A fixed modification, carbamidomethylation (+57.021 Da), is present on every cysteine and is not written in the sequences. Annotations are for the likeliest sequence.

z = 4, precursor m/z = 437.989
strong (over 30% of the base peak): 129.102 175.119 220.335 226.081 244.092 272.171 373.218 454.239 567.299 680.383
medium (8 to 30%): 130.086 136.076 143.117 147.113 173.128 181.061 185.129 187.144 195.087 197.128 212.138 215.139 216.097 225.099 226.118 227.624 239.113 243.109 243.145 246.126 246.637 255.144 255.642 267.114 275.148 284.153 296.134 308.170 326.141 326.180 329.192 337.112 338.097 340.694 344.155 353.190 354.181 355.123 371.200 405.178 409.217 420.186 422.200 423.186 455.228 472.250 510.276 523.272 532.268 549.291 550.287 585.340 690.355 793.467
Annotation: 175.119 (y1 +R), 272.171 (y2 +P), 373.218 (y3 +T), 510.276 (y4 +H), 255.642 (y4^2+), 567.299 (y5 +G), 284.153 (y5^2+), 680.383 (y6 +L), 340.694 (y6^2+), 793.467 (y7 +I), 243.145 (b2 +KN), 371.200 (b3 +Q), 472.250 (b4 +T), 585.340 (b5 +L), 255.144 (y2-NH3), 246.637 (y4-H2O^2+), 549.291 (y5-H2O), 275.148 (y5-H2O^2+), 226.118 (b2-NH3), 353.190 (b3-H2O), 454.239 (b4-H2O), 455.228 (b4-NH3), 227.624 (b4-H2O^2+), 187.144 (int(TL-CO)), 195.087 (int(GH)), 197.128 (int(TL-H2O)), 215.139 (int(TL)), 216.097 (int(NE-CO)), 226.081 (int(NE-H2O)), 239.113 (int(HT)), 243.109 (int(NQ)), 244.092 (int(NE)), 296.134 (int(GHT)), 308.170 (int(LGH)), 344.155 (int(NQT)), 409.217 (int(LGHT))
Sequence: KNQTLQNEILGHTPR
Confidence in the match: 99%
Could also be: none
PTMs: none
Formula: C74H125N25O24
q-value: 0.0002
Observed mass: 1747.927 Da
Order not shown by the fragments: K1-N2, Q6-E8

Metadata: Enzyme used for proteolysis: trypsin. The instrument was Q Exactive HF, and the fragmentation method was HCD.